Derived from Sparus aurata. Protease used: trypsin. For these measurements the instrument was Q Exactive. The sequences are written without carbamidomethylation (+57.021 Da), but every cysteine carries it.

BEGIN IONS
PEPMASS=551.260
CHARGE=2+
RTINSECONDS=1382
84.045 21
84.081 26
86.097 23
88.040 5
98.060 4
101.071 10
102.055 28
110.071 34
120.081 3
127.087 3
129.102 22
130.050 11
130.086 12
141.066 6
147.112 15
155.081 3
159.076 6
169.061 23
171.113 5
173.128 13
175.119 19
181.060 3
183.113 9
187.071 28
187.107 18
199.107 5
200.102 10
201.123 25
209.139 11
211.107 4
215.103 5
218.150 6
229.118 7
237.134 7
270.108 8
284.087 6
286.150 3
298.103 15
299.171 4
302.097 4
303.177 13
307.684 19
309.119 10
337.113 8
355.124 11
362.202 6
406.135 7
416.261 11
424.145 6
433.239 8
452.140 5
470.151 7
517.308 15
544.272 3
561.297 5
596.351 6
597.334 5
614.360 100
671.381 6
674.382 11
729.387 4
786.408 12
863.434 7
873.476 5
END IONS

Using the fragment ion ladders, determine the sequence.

A precursor at m/z 551.260 with charge 2+ means a neutral mass of 1100.505 Da.

Stepping through the y ions from the C-terminus, beginning from water plus a proton (19.018):
y1 175.119: +156.101 = R
y2 303.177: +128.058 = Q
y3 416.261: +113.084 = L/I
y4 517.308: +101.047 = T
y5 614.360: +97.052 = P
y6 729.387: +115.027 = D
y7 786.408: +57.021 = G
Whole peptide (MH+) minus the last y ion: 315.10 = a gap (could be E + W, in either order)

Result: (315.10 Da)GDPTLQR, incomplete where a mass is shown. I and L are not distinguished.

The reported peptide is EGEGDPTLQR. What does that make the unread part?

315.10 = EGE (calculated 315.107)
Calculated mass 1100.510 Da; observed 1100.505 Da.

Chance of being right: 0.99
Peak annotations: 175.119 -> y1, 303.177 -> y2, 416.261 -> y3, 517.308 -> y4, 614.360 -> y5, 307.684 -> y5++, 729.387 -> y6, 786.408 -> y7, 187.071 -> b2, 286.150 -> y2-NH3, 596.351 -> y5-H2O, 597.334 -> y5-NH3, 299.171 -> y5-NH3++, 169.061 -> b2-H2O, 298.103 -> b3-H2O, 355.124 -> b4-H2O, 470.151 -> b5-H2O, 102.055 -> a1, 159.076 -> a2, 171.113 -> int. PT-CO, 199.107 -> int. PT, 270.108 -> int. GDP, 284.087 -> int. EGD-H2O, 302.097 -> int. EGD, 84.045 -> immonium E-H2O, 86.097 -> immonium L/I, 88.040 -> immonium D, 101.071 -> immonium Q